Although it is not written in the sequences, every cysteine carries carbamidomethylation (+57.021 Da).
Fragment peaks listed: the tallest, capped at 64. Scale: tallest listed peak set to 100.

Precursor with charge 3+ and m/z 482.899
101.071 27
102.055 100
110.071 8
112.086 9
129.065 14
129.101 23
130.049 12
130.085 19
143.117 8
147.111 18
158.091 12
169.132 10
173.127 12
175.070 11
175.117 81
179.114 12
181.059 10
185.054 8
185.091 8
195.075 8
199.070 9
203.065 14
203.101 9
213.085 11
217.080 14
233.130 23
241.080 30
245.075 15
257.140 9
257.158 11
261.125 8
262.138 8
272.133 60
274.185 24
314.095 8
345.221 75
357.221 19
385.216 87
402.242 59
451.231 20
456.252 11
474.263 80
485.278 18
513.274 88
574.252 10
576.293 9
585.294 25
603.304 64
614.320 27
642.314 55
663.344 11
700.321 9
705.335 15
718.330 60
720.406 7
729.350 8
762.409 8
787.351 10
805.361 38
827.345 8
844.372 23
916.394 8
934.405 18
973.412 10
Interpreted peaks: 102.055 Imm-E; 513.274 b4; 385.216 b3; 175.117 y1; 474.263 y4; 345.221 y3; 603.304 y5; 272.133 b2; 718.330 y6; 642.314 b5; 805.361 y7; 614.320 a5; 101.071 Imm-Q; 585.294 y5-H2O; 274.185 y2; 844.372 b7; 357.221 a3; 485.278 a4; 934.405 y8; 245.075 int. DE; 217.080 int. ES; 203.065 int. SD; 158.091 y1-NH3; 456.252 y4-H2O; 257.158 y2-NH3; 175.070 int. SD-CO; 787.351 y7-H2O; 973.412 b8; 700.321 y6-H2O; 112.086 Imm-R-NH3; 199.070 int. ES-H2O; 257.140 b4++; 729.350 b6; 185.054 int. SD-H2O; 916.394 y8-H2O; 827.345 b7-NH3
Rank 1: RDIQESDEEAVR
Est. probability: 99%
Other contenders: none in contention
Formula: C57H95N19O25
Calculated mass: 1445.6746 Da
Matched intensity: 74%
Backbone bonds with an ion: 10 of 11
Taxon: Sparus aurata
Observed mass: 1445.675 Da
Order not shown by the fragments: R1-D2

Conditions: Sample source (organism): Sparus aurata. The sample: material: skin mucus; treatment: repeated net-handling. Proteolysis was carried out with trypsin. Spectra were acquired on Q Exactive.